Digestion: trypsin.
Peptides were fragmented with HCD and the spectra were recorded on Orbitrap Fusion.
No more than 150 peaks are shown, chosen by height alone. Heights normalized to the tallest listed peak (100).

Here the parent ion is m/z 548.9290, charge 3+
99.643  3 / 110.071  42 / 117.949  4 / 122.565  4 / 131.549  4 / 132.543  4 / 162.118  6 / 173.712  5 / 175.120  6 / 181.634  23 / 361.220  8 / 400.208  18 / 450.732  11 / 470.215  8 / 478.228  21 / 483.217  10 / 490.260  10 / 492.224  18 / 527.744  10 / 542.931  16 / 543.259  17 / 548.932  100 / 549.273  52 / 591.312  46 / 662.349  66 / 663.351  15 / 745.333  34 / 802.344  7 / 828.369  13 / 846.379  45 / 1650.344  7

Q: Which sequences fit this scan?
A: MRQEAETHATEVSR
How sure: very high
Alternatives: none

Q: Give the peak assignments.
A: 110.071 -> immonium H, 175.120 -> y1, 361.220 -> y3, 400.208 -> y7²⁺, 450.732 -> y8²⁺, 483.217 -> b8-H2O²⁺, 490.260 -> y4, 492.224 -> b8²⁺, 527.744 -> b9²⁺, 542.931 -> p-H2O³⁺, 548.932 -> p³⁺, 591.312 -> y5, 662.349 -> y6, 663.351 -> y6 M+1, 745.333 -> b6, 828.369 -> b7-H2O, 846.379 -> b7

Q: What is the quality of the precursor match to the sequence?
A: Theoretical m/z 548.9301; mass error -2.1 ppm.

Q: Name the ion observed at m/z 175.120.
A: m/z 175.120 corresponds to y1, i.e. the last residue (R), charge 1+.

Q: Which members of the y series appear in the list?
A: y1, y3, y4, y5, y6, y7 and y8.

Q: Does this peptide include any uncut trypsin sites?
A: Number missed: 1, directly after R2.